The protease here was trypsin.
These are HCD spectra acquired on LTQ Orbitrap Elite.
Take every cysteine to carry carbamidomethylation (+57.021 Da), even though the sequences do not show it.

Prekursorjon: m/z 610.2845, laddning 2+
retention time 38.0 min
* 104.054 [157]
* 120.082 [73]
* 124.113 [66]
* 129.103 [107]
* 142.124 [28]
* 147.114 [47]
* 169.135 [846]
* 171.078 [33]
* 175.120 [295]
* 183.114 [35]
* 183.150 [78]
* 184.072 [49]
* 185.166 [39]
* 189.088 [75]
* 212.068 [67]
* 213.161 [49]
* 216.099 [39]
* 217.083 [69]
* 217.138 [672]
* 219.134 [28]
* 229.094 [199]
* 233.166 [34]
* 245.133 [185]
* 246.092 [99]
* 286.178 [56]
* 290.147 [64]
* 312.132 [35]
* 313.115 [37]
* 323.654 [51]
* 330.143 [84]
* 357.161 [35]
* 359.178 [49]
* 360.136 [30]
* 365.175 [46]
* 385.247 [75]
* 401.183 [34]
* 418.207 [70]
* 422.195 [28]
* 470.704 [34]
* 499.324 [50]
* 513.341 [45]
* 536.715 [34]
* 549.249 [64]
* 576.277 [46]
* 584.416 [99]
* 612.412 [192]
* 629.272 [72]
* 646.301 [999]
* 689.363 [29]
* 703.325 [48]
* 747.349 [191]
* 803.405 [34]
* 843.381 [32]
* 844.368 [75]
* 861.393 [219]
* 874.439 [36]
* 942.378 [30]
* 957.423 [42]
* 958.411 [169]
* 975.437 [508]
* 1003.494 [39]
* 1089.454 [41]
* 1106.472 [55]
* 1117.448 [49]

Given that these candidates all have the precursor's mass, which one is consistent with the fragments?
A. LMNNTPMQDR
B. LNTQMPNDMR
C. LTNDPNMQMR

Pick A, LMNNTPMQDR. Number of matched b and y ions: 12 for A, 2 for B and 2 for C.

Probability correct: 99%
Fragment ions: M immonium = 104.054, y1 = 175.120, internal NT = 216.099, a2 = 217.138, internal NN = 229.094, b2 = 245.133, internal MN = 246.092, y2 = 290.147, internal NNT-H2O = 312.132, y5^2 = 323.654, internal NNT = 330.143, internal PMQ = 357.161, b3 = 359.178, internal MNN = 360.136, y6-H2O^2 = 365.175, y3-NH3 = 401.183, y3 = 418.207, y7-H2O^2 = 422.195, y4 = 549.249, y5-NH3 = 629.272, y5 = 646.301, y6 = 747.349, y7-H2O = 843.381, y7-NH3 = 844.368, y7 = 861.393, y8-H2O = 957.423, y8-NH3 = 958.411, y8 = 975.437, y9-NH3 = 1089.454, y9 = 1106.472